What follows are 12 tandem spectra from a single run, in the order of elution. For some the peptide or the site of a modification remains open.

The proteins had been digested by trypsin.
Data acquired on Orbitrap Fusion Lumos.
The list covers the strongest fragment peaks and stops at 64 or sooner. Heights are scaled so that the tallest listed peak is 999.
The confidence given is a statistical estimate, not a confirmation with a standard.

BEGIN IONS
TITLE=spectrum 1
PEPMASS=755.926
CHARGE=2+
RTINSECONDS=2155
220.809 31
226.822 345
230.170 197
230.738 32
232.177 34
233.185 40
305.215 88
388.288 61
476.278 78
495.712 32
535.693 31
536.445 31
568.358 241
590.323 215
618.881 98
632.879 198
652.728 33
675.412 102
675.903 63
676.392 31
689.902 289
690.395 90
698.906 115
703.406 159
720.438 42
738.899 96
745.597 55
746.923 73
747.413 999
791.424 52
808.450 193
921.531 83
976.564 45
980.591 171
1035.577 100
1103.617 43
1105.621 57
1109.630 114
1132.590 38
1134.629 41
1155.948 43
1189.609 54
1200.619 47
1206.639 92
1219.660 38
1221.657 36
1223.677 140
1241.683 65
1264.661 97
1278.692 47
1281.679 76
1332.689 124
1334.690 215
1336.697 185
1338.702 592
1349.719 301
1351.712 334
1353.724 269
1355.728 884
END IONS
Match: [TMTpro]-GNNLK[TMTpro]ENN
How sure: 98%
Fragment annotation:
precursor-17^2 747.413
b7^2 689.902
b5^2 568.358
b3 590.323
b6^2 632.879
y4 808.450
b4 703.406
a4 675.412
y6 1035.577
cleaved tag 305.215
y5 921.531
b2 476.278
precursor-18^2 746.923
y4-17 791.424
y7-17 1132.590
internal K[TMTpro]EN 676.392

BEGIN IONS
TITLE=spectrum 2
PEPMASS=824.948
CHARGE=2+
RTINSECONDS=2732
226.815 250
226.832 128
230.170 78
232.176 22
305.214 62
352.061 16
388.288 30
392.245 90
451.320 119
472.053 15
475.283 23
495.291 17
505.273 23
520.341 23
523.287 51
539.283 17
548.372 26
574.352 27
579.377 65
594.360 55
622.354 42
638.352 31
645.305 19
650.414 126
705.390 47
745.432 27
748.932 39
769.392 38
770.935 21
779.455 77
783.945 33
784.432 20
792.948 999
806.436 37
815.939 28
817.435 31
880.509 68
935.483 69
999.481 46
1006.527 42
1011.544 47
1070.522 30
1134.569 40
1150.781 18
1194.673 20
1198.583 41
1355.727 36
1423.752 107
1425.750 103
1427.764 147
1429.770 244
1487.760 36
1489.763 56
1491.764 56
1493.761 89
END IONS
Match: [TMTpro]-SM[Oxidation]VMTEAQK[TMTpro]
How sure: 60%
Other candidates: [TMTpro]-SMVM[Oxidation]TEAQK[TMTpro], 40%
The site of the modification is ambiguous.
Fragment annotation, assuming the first:
precursor-64^2 792.948
y3 650.414
y1 451.320
b1 392.245
y4 779.455
b6-64 935.483
y5 880.509
y2 579.377
cleaved tag 305.214
y6 1011.544
b4-64 705.390
b6 999.481
b7-64 1006.527
b8 1198.583
b4 769.392
b5-64 806.436
b3 638.352
b7 1070.522
precursor-18^2 815.939
b3-64 574.352
b2-64 475.283
b2 539.283

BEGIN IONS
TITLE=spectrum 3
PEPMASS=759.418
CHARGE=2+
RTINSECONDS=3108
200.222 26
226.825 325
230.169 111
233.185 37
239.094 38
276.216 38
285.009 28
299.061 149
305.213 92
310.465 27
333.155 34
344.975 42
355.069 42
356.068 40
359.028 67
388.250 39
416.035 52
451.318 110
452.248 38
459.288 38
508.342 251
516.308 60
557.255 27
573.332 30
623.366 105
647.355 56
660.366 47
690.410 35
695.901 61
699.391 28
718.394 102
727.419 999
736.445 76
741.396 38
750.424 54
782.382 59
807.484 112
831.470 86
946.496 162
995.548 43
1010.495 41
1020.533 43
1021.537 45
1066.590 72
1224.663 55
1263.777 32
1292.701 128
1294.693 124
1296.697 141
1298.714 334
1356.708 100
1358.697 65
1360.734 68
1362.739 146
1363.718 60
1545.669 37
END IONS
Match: [TMTpro]-M[Oxidation]AGMAIDGK[TMTpro]
How sure: 99%
Fragment annotation:
precursor-64^2 727.419
y2 508.342
b7-64 946.496
y5 807.484
y1 451.318
y3 623.366
cleaved tag 305.213
b6-64 831.470
y4 736.445
y8 1066.590
b3-64 516.308
b5 782.382
y7 995.548
b7 1010.495
b1 452.248
b2-64 459.288

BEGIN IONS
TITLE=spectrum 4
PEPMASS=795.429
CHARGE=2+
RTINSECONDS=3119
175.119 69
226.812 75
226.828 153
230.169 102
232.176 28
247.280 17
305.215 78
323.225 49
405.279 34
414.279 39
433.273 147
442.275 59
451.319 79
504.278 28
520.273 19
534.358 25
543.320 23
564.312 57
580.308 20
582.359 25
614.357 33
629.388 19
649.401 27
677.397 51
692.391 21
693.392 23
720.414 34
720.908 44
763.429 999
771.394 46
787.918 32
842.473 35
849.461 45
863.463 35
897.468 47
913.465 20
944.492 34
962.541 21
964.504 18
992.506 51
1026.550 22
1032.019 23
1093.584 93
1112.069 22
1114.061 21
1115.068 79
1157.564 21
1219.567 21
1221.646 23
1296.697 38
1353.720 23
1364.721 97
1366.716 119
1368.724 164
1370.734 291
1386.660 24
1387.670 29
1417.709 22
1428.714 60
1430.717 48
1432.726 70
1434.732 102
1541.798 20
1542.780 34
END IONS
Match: [TMTpro]-QMLGEEM[Oxidation]K[TMTpro]
How sure: 90%
Fragment annotation:
precursor-64^2 763.429
b1 433.273
y7-64 1093.584
y1 451.319
cleaved tag 305.215
b2 564.312
b3 677.397
b6 992.506
y5-64 849.461
b5 863.463
a1 405.279
a3 649.401
y2-64 534.358
y6 1026.550
y6-64 962.541
y5 913.465
a6 964.504

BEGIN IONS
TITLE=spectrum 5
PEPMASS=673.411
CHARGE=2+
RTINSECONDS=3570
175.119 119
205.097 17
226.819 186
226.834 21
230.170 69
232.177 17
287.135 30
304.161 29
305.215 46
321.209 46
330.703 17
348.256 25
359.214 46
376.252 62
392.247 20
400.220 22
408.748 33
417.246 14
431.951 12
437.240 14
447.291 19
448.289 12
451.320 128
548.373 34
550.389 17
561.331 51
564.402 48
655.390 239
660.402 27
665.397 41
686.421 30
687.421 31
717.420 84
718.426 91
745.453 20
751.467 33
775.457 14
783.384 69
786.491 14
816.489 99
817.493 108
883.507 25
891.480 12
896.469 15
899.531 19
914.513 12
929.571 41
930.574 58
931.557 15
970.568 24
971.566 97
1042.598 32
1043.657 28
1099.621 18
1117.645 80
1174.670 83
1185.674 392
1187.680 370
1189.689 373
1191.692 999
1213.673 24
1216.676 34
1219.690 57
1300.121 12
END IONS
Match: [TMTpro]-AANVGVIIER
How sure: 90%
Fragment annotation:
y1 175.119
b6 816.489
b5 717.420
b1 376.252
b3 561.331
cleaved tag 305.215
b7 929.571
y6 686.421
y2-17 287.135
y2 304.161
b4 660.402
a1 348.256
y9 970.568
y3-17 400.220
y8 899.531
b2 447.291
y3 417.246

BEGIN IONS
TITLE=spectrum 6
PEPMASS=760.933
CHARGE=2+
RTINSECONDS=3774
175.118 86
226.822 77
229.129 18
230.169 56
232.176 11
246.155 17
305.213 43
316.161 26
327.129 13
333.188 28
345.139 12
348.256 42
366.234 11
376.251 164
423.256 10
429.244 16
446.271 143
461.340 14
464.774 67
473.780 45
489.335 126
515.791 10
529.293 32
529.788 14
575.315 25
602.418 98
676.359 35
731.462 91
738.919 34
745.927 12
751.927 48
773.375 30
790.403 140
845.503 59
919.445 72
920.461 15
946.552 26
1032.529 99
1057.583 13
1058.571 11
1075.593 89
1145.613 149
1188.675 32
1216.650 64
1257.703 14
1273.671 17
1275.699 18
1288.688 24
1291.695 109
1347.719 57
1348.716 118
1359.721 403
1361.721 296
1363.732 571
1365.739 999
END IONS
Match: [TMTpro]-ALLENTELSAR
How sure: 99%
Fragment annotation:
b1 376.251
y10 1145.613
y4 446.271
y7 790.403
b2 489.335
y9 1032.529
b3 602.418
b4 731.462
b7 1075.593
y1 175.118
y8 919.445
b5 845.503
precursor-18^2 751.927
cleaved tag 305.213
a1 348.256
y6 676.359
b8 1188.675
y7-17 773.375
y3 333.188
y3-17 316.161
b6 946.552
y5 575.315
y2-17 229.129
b9 1275.699
y2 246.155
y4-17 429.244
b9-18 1257.703
a2 461.340
b7-18 1057.583
internal ENT-18 327.129
internal ENT 345.139
b7-17 1058.571

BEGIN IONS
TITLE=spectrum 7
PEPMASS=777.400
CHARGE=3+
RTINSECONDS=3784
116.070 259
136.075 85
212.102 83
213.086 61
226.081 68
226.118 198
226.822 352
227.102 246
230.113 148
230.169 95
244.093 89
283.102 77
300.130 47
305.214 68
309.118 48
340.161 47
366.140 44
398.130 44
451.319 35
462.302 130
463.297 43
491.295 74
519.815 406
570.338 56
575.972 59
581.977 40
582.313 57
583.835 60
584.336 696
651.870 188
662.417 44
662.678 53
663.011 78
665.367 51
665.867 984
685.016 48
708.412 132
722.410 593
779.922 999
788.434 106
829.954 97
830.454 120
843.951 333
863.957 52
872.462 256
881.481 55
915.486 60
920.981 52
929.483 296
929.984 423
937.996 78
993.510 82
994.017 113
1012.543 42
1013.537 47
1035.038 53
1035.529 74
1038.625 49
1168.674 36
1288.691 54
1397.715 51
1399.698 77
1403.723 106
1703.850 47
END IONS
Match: [TMTpro]-WK[TMTpro]DEYLDQGNQTQP
How sure: 99%
Fragment annotation:
b7^2 779.922
b5^2 665.867
b4^2 584.336
b6^2 722.410
b10^2 13C 929.984
b3^2 519.815
b8^2 843.951
b10^2 929.483
y1 116.070
b9^2 872.462
y2-17 227.102
y2-18 226.118
internal QT 230.113
b2^2 462.302
b11^2 13C 994.017
internal DQ 244.093
Imm-Y 136.075
internal QT-18 212.102
b11^2 993.510
b12-17^2 1035.529
b1 491.295
cleaved tag 305.214
b12-18^2 1035.038
b9-17^2 863.957
b3 1038.625
internal QGN 300.130
a1 463.297

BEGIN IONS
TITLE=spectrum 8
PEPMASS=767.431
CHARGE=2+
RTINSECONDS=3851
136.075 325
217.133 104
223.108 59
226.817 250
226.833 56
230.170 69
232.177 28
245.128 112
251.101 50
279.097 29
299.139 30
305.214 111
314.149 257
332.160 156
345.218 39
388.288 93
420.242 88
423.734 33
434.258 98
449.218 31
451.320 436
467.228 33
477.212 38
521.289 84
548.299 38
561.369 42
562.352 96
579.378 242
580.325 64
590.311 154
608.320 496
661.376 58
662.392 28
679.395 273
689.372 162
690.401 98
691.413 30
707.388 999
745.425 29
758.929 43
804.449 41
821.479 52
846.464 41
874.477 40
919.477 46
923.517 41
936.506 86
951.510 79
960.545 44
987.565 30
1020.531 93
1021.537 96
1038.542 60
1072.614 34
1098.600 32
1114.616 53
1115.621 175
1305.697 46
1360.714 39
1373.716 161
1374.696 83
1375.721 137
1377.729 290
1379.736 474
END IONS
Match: [TMTpro]-DQLQGILASER
How sure: 75%
Fragment annotation:
cleaved tag 305.214
b1 420.242
b3 661.376
y10 1114.616
precursor-17^2 758.929
b5 846.464
b2 548.299
b7 1072.614
y7 745.425
Likely interfering peptide: [TMTpro]-ESSVPFSYYDNQQK[TMTpro], 3+, precursor 767.39. Ions: y1 451.320, b2 521.289, y2 579.378, b3 608.320, b4 707.388, y4 821.479, y5 936.506, b6 951.510, b7 1038.542

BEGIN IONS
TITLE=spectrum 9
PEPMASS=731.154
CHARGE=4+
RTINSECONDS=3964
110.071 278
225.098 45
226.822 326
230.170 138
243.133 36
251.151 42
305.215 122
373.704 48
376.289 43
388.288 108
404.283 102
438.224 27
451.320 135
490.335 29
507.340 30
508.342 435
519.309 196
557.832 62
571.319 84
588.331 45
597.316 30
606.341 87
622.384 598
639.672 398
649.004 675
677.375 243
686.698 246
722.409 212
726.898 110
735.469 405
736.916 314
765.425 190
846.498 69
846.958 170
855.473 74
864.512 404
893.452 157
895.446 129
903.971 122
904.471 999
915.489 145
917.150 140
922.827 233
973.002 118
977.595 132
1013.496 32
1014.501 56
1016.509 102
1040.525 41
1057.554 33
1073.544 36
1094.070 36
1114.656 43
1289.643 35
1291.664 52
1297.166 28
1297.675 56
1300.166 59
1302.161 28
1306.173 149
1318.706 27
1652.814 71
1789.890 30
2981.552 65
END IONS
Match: [TMTpro]-VDSASEFK[TMTpro]GYDHLELNGK[TMTpro]
How sure: 99%
Fragment annotation:
b11^2 904.471
b12^3 649.004
y3 622.384
y2 508.342
y4 735.469
y5 864.512
b8^2 736.916
Imm-H 110.071
b13^3 686.698
b4 677.375
b2 519.309
b9^2 765.425
b10^2 846.958
b6 893.452
y1 451.320
y6 977.595
cleaved tag 305.215
b12^2 973.002
precursor-17^4 726.898
b1 404.283
b3 606.341
y5-18 846.498
y7^2 557.832
b3-18 588.331
a1 376.289
y7 1114.656
internal HL 251.151
b7 1040.525
b14^2 1094.070
internal LE 243.133

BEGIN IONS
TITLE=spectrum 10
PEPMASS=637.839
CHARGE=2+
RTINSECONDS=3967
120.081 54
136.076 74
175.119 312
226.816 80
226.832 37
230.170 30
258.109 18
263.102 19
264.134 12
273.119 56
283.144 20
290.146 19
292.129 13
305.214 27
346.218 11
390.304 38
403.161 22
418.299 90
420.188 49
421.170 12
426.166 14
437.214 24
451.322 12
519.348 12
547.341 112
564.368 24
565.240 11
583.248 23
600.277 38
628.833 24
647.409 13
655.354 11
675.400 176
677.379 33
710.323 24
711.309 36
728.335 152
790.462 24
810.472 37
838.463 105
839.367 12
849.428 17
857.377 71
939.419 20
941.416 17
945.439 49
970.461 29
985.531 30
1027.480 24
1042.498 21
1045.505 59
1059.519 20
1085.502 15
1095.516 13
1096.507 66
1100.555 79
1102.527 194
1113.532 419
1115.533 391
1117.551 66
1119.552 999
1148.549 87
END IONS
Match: [TMTpro]-LEQYFDR
How sure: 99%
Fragment annotation:
y1 175.119
b3 675.400
y5 728.335
b2 547.341
b4 838.463
b1 418.299
b6 1100.555
Imm-Y 136.076
y6 857.377
y2-17 273.119
Imm-F 120.081
y3-17 420.188
a1 390.304
y4 600.277
a4 810.472
y5-17 711.309
b5 985.531
cleaved tag 305.214
y5-18 710.323
y3 437.214
precursor-18^2 628.833
y4-17 583.248
internal EQY-18 403.161
y2 290.146
internal YFD 426.166
y4-17^2 292.129
a3 647.409
y6-18 839.367
internal EQY 421.170
a2 519.348

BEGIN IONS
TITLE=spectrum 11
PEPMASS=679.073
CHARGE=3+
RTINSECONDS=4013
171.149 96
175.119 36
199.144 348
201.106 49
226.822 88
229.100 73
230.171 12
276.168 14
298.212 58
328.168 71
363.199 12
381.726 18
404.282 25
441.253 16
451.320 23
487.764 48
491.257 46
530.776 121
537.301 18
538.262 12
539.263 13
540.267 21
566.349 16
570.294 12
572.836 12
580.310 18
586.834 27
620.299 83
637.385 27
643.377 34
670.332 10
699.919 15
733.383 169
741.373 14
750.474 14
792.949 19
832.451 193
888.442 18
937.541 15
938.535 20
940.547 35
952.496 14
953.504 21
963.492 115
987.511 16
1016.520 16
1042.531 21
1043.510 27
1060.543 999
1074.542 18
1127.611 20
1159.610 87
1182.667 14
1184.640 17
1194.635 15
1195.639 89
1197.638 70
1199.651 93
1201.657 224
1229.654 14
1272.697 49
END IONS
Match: [TMTpro]-VSRDPDVVLLADK[TMTpro]
How sure: 90%
Fragment annotation:
b6^2 487.764
b9^2 643.377
b8^2 586.834
y3 637.385
b1 404.282
y1 451.320
b12^2 792.949
b7^2 537.301
b4^2 381.726
y2 566.349
b10^2 699.919
y4 750.474

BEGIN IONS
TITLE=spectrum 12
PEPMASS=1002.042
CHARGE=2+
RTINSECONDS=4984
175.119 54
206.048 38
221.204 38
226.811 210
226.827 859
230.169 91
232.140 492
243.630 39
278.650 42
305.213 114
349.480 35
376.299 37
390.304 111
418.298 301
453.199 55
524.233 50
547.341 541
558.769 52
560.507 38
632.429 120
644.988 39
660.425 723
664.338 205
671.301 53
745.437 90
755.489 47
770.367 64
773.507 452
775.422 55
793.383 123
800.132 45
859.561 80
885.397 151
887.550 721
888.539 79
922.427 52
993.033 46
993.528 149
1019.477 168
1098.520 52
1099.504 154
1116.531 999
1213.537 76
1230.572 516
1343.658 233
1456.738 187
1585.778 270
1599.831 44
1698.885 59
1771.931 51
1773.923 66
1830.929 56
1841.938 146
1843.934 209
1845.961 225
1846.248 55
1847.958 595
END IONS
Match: [TMTpro]-LELINPPEEAFVDGR
How sure: 99%
Fragment annotation:
y10 1116.531
b3 660.425
b5 887.550
b2 547.341
y11 1230.572
y2 232.140
b4 773.507
b1 418.298
y14 1585.778
y12 1343.658
y6 664.338
y13 1456.738
y9 1019.477
y10-17 1099.504
precursor-17^2 993.528
y7 793.383
a3 632.429
cleaved tag 305.213
a1 390.304
a5 859.561
y11-17 1213.537
y8-17^2 453.199
y1 175.119
internal PPEEAF 671.301
y8 922.427
y10-18 1098.520
y10^2 558.769
b13 1771.931
internal PPEEA 524.233
precursor-18^2 993.033